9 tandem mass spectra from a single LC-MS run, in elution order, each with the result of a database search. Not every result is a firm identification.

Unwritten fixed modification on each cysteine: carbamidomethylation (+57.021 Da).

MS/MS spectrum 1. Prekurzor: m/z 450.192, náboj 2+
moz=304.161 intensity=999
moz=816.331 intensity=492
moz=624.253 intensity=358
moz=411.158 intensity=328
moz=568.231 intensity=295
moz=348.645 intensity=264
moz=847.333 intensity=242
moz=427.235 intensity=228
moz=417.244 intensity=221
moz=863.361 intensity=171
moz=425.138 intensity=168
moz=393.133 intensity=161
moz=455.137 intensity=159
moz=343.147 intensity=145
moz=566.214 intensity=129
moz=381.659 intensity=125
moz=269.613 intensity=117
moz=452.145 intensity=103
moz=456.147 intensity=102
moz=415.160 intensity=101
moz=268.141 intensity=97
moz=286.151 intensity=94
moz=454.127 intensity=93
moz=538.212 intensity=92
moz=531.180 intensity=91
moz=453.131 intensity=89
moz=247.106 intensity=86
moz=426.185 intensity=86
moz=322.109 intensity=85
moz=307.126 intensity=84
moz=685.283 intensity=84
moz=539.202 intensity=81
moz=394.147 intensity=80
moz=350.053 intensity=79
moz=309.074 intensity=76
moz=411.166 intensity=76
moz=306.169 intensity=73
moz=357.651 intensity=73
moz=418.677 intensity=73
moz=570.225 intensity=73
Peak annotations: 269.613 (y4-H2O++) | 286.151 (y2-H2O) | 304.161 (y2) | 348.645 (y6-H2O++) | 357.651 (y6++) | 417.244 (y3) | 538.212 (y4-H2O) | 539.202 (y4-NH3)
Top hit: GQASDIER and an aluminium ion in place of three protons (+23.958 Da), position not fixed by the fragments (confidence 0.25)
Observed mass: 898.369 Da

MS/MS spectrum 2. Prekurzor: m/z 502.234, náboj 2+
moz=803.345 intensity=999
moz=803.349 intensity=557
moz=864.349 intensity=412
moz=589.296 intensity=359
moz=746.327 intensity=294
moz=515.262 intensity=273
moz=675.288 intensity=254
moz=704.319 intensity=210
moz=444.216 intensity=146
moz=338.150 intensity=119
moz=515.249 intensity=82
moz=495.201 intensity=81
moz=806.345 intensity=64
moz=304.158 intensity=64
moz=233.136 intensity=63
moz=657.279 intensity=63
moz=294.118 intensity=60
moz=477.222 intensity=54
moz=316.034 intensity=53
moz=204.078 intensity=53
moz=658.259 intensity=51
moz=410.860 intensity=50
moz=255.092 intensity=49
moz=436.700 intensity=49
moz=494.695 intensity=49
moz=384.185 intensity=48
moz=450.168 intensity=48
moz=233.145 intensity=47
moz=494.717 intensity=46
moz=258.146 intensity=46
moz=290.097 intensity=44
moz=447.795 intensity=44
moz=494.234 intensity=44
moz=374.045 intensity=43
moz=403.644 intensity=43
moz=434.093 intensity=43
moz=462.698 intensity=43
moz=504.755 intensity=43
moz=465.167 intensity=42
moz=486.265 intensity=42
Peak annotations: 258.146 (b3) | 338.150 (y6++) | 444.216 (y4) | 515.262 (y5) | 657.279 (y6-H2O) | 658.259 (y6-NH3) | 675.288 (y6) | 746.327 (y7) | 803.345 (y8)
Top hit: TVGACAPDGR (confidence 0.99)
Protein's organism: Caulobacter vibrioides | Observed mass: 1002.453 Da

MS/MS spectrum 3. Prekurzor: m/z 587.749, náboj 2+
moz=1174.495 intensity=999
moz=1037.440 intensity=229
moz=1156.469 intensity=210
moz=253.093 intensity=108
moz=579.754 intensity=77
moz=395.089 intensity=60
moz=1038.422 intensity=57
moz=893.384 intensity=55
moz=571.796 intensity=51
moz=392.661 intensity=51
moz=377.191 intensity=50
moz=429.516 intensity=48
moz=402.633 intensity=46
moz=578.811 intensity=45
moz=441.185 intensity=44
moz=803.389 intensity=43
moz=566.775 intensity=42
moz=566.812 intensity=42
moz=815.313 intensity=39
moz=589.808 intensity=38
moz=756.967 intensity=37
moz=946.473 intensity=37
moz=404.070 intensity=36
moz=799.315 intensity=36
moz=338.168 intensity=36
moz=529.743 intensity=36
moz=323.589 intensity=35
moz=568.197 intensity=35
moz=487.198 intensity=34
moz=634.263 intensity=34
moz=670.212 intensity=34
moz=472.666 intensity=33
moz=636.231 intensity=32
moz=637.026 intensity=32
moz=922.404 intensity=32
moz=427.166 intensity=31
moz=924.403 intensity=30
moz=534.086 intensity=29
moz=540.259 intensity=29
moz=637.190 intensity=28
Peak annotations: 253.093 (b2) | 636.231 (b5) | 799.315 (b6) | 922.404 (y7) | 1037.440 (y8) | 1174.495 (p)
Top hit: HN(+0.98)GYYYNSR (confidence 0.60)
Observed mass: 1173.483 Da

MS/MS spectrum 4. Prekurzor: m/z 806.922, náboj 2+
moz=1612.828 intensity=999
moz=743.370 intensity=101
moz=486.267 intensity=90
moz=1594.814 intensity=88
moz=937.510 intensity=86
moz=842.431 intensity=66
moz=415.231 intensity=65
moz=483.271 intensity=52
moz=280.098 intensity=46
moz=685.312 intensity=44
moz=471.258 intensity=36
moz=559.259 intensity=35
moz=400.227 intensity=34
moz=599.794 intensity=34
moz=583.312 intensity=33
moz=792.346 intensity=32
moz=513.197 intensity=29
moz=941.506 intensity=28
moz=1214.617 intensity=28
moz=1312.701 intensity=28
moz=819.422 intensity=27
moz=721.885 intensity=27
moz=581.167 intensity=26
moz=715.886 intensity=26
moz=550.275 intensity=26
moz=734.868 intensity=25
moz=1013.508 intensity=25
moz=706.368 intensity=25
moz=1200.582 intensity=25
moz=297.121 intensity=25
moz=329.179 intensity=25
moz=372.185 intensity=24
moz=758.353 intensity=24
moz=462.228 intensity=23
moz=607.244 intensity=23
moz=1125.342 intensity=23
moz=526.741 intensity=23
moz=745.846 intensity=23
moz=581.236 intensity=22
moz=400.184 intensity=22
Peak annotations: 415.231 (y4) | 471.258 (y9++) | 486.267 (y5) | 743.370 (y7) | 842.431 (y8) | 941.506 (y9) | 1312.701 (y13) | 1612.828 (p)
Top hit: TAGAVTNGVVEQAPNGK (confidence 0.90)
Protein's organism: Caulobacter vibrioides | Observed mass: 1611.829 Da

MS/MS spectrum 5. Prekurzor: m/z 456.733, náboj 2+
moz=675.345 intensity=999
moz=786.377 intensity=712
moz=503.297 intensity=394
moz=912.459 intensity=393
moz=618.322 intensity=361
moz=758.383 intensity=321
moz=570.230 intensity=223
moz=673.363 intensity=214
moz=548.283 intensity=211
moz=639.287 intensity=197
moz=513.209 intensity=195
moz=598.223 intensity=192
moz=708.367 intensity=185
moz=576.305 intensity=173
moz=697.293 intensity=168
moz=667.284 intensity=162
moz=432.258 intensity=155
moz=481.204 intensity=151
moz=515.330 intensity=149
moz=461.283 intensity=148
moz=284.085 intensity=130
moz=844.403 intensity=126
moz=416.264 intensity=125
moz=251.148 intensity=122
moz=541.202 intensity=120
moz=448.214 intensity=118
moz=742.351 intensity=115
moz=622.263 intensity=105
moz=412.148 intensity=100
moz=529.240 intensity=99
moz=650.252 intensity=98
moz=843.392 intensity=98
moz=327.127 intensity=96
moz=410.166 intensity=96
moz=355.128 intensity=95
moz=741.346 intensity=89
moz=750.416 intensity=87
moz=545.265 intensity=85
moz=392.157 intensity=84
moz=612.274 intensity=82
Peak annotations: 327.127 (int(T(-18.01)GDA)) | 392.157 (b5-H2O) | 410.166 (b5) | 432.258 (y3) | 448.214 (p-NH3++) | 481.204 (b6) | 503.297 (y4) | 618.322 (y5) | 639.287 (a7) | 667.284 (b7) | 675.345 (y6) | 741.346 (y7-NH3) | 758.383 (y7) | 912.459 (p)
Top hit: GPT(-18.01)GDAWVK (confidence 0.90)
Protein's organism: Caulobacter vibrioides | Observed mass: 911.451 Da

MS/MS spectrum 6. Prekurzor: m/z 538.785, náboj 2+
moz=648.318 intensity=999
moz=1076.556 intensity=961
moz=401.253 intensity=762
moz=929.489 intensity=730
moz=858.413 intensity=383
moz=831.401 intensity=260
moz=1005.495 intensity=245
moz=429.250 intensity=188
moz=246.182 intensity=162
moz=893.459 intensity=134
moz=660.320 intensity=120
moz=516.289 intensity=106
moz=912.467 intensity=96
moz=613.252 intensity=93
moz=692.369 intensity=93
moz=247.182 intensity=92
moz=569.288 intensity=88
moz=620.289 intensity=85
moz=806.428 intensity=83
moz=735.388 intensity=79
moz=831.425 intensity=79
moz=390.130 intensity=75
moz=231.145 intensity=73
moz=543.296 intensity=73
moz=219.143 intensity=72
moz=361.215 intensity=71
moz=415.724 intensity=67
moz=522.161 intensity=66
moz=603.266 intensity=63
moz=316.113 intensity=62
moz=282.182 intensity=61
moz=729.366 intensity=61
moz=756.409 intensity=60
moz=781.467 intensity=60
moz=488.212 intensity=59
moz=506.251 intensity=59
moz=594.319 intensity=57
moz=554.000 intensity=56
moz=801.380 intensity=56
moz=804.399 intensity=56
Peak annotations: 246.182 (y2) | 282.182 (int(VT(-18.01)V)) | 361.215 (y3) | 415.724 (y8++) | 429.250 (b4) | 516.289 (b5) | 648.318 (y6) | 729.366 (y7-H2O) | 831.401 (b8) | 912.467 (y9-NH3) | 929.489 (y9)
Top hit: FVT(-18.01)VSEADVK (confidence 0.85)
Protein's organism: Caulobacter vibrioides | Observed mass: 1075.555 Da

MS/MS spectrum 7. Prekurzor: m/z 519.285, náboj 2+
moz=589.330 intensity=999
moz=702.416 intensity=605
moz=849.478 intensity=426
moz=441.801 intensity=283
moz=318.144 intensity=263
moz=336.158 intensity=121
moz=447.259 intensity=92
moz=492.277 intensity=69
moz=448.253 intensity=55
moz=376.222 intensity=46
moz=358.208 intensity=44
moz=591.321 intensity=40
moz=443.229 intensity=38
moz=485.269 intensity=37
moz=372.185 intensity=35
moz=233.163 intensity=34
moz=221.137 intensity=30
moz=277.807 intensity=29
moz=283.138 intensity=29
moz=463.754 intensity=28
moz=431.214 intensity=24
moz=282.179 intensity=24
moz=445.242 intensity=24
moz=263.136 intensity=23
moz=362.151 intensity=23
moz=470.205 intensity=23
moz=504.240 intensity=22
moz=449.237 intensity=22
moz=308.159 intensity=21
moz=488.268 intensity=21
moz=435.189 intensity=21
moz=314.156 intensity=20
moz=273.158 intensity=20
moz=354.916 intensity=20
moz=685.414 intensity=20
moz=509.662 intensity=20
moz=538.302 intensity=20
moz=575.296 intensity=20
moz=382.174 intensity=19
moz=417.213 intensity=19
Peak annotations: 308.159 (a3) | 318.144 (b3-H2O) | 336.158 (b3) | 358.208 (y4-H2O) | 376.222 (y4) | 447.259 (y5) | 449.237 (b4) | 589.330 (y7) | 591.321 (b6) | 702.416 (y8) | 849.478 (y9)
Top hit: STFLAAASAAK (confidence 0.99)
Protein's organism: Caulobacter vibrioides | Observed mass: 1036.555 Da

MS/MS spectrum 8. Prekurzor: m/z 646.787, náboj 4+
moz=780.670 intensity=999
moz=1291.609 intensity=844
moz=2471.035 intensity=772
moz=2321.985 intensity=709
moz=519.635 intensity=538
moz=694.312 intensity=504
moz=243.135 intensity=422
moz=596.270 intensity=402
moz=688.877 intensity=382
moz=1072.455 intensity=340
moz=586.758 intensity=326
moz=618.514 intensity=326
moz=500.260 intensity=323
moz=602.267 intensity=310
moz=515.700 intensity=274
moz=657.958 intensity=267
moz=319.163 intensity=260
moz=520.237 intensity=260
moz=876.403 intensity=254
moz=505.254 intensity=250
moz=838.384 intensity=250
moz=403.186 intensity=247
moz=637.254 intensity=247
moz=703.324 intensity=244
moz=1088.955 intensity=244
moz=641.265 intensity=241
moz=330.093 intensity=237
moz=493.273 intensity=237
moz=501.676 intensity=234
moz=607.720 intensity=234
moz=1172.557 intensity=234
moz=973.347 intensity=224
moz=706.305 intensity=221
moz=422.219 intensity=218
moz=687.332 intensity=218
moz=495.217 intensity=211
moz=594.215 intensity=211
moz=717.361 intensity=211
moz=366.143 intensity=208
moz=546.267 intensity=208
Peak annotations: 319.163 (y3) | 366.143 (y6++) | 594.215 (y5) | 618.514 (y21++++) | 780.670 (y20+++) | 2321.985 (y20-H2O) | 2471.035 (y21)
Top hit: LMQDQAFHAYVYEGVTHDCGDK (confidence 0.50)
Observed mass: 2583.119 Da

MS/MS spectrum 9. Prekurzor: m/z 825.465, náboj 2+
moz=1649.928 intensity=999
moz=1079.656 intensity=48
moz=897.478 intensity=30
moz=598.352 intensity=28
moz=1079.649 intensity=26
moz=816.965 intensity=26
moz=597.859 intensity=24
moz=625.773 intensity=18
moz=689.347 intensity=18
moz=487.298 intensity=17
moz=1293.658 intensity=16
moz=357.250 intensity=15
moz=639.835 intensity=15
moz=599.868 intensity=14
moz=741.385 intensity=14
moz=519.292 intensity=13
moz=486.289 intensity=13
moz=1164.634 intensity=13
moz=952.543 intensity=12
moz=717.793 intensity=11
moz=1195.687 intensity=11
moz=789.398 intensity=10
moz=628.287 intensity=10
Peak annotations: 357.250 (y3) | 486.289 (y4) | 628.287 (b6) | 741.385 (b7) | 816.965 (p-NH3++) | 897.478 (b8) | 1079.656 (y10) | 1164.634 (b11) | 1293.658 (b12) | 1649.928 (p)
Top hit: LLNDN(+0.98)GLRPAVEPLK (confidence 0.70); or LLN(+0.98)DNGLRPAVEPLK (confidence 0.15)
Positional isomers that this scan does not fully resolve.
Protein's organism: Caulobacter vibrioides | Observed mass: 1648.915 Da

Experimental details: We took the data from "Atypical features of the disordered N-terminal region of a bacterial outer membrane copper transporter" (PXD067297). The origin of the sample is Caulobacter vibrioides NA1000. Sample details: strain: NA1000; medium: PYE. The digest was prepared with trypsin. The mass spectrometer was timsTOF Pro.